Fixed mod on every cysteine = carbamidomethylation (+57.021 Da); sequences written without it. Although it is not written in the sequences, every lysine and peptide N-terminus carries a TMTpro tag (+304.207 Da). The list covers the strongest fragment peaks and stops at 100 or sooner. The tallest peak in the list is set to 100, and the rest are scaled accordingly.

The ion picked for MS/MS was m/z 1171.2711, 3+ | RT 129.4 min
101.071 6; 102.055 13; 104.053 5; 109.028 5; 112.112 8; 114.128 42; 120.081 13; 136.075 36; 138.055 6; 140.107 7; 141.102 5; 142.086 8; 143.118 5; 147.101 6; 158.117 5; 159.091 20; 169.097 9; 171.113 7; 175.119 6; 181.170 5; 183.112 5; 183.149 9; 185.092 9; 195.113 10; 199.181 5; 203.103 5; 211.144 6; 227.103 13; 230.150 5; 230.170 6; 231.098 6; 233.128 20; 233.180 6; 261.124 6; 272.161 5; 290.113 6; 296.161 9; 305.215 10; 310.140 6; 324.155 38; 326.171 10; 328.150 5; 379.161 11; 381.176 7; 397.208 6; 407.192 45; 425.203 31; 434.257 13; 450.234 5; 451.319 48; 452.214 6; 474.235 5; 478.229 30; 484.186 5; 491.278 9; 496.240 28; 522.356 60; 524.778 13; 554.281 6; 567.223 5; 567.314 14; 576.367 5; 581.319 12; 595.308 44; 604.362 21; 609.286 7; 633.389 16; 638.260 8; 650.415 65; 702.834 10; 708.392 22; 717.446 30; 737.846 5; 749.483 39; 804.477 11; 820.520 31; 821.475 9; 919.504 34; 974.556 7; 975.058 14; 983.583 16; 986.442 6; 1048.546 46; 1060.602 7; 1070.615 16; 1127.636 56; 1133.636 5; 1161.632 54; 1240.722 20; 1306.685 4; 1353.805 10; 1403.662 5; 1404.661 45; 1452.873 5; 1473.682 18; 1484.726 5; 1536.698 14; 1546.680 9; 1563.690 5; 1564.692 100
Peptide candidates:
#1 EGILSDEIY(ph)CPPETAVLLGSYAVQAK (prob. 99%)
Molecular formula: C142[13C]14H250N31[15N]4O51PS | Error: +1.7 ppm | Protein match: Ezrin (EZR, P15311) | Protein positions: 108-133 | Taxon: Homo sapiens
Assignments: 101.071 imm(Q), 102.055 imm(E), 136.075 imm(Y), 143.118 internal GI-CO, 171.113 internal GI, 195.113 internal PP, 203.103 internal ET-CO, 227.103 internal PE, 231.098 internal ET, 272.161 internal TAV, 305.215 tag ion, 310.140 internal PET-H2O, 324.155 internal PPE, 328.150 internal PET, 379.161 internal GSYA, 425.203 internal PPET, 434.257 b1, 451.319 y1, 484.186 internal CPPE, 491.278 b2, 496.240 internal PPETA, 522.356 y2, 576.367 a3, 595.308 internal PPETAV, 604.362 b3, 633.389 y3-NH3, 650.415 y3, 717.446 b4, 749.483 y4, 804.477 b5, 820.520 y5, 919.504 b6, 974.556 y16^2+, 975.058 y16^2+ 13C, 983.583 y6, 1048.546 b7, 1070.615 y7, 1127.636 y8, 1133.636 a8, 1161.632 b8, 1240.722 y9, 1353.805 y10, 1404.661 b9, 1452.873 y11, 1536.698 a10, 1546.680 b10-H2O, 1564.692 b10

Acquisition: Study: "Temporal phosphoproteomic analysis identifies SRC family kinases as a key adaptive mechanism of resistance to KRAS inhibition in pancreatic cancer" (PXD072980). The sample derives from Homo sapiens. Sample conditions: strain: Panc 04.03; material: pancreatic cancer cells. Digestion was done with trypsin. The spectra come from Orbitrap Exploris 480, and fragmentation was by HCD.